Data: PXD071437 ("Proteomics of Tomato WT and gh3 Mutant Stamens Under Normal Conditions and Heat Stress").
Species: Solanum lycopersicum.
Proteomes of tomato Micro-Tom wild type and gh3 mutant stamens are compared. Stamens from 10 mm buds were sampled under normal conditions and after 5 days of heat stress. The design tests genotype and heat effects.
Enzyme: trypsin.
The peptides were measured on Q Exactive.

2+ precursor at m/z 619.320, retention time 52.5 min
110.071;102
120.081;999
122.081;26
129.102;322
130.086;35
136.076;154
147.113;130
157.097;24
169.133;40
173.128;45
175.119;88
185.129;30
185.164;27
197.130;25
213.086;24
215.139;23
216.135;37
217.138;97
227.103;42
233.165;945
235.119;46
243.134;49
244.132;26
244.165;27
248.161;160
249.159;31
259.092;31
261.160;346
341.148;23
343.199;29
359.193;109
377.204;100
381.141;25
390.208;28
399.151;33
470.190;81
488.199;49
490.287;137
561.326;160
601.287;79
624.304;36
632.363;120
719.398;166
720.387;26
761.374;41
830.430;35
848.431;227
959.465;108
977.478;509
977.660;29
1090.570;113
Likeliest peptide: FLEESAALETK
How sure: high
Modified residues: none
Calculated monoisotopic mass: 1236.6238 Da
Intensity explained: 79%
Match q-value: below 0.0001
Protein match: Uncharacterized protein (A0A3Q7GY01)
Protein positions: 76-86
Species: Solanum lycopersicum
Measured neutral mass: 1236.625 Da
Stretches of unproven order: none
Annotated peaks:
mz,ion
120.081,F immonium
129.102,y(1)-H2O
130.086,y(1)-NH3
147.113,y(1)
185.129,int(AL)
215.139,int(LE-CO)
233.165,a(2)
243.134,int(LE)
248.161,y(2)
259.092,int(EE)
261.160,b(2)
343.199,int(SAAL)
359.193,y(3)-H2O
377.204,y(3)
390.208,b(3)
490.287,y(4)
561.326,y(5)
632.363,y(6)
719.398,y(7)
830.430,y(8)-H2O
848.431,y(8)
959.465,y(9)-H2O
977.478,y(9)
1090.570,y(10)